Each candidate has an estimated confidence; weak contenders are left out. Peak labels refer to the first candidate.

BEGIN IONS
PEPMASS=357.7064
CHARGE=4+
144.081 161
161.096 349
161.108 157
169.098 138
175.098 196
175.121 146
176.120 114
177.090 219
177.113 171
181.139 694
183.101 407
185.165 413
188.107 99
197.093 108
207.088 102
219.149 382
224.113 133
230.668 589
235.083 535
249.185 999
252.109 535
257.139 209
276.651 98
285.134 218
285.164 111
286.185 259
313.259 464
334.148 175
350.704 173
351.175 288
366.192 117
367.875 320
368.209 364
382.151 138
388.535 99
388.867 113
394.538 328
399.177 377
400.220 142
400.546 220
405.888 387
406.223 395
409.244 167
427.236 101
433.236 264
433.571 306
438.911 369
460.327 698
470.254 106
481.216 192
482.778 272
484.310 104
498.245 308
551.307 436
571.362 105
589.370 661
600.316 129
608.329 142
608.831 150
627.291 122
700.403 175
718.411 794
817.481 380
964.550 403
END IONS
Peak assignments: y1+ 181.139 | y2+ 313.259 | y3+ 460.327 | y3++ 230.668 | y4+ 589.370 | y5+ 718.411 | y6+ 817.481 | y6++ 409.244 | y7+ 964.550 | y7++ 482.778 | y8++ 551.307 | y8+++ 367.875 | y9++ 608.329 | y9+++ 405.888 | y10+++ 438.911 | y4-H2O+ 571.362 | y4-H2O++ 286.185 | y5-H2O+ 700.403 | y5-H2O++ 350.704 | a2+ 185.165 | internal-NH-CO 224.113 | internal-NH 252.109 | internal-HF-CO 257.139 | internal-HF 285.134 | internal-VNH 351.175 | internal-NHF 399.177 | internal-VNHF 498.245 | y8+++ M+1 368.209 | y9+++ M+1 406.223 | y9++ M+1 608.831
Sequences that fit:
* LVNHFVEEFK(+4.03)R(+6.02) - 99%
Theoretical neutral mass: 1426.7966 Da | Precursor mass error: -0.1 ppm | Intensity explained: 60% | Bond coverage: 10 of 10 | Neutral mass: 1426.796 Da

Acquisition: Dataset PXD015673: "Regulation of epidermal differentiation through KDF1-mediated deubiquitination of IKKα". Organism(s): Homo sapiens. The sample: material: keratinocytes; treatment: calcium shift; time: 24 h after calcium shift; extract: tandem affinity purification (Ni-NTA and anti-HA); silac mix: heavy HA-His6-KDF1 transfected vs light control. Note that the instrument was Q Exactive.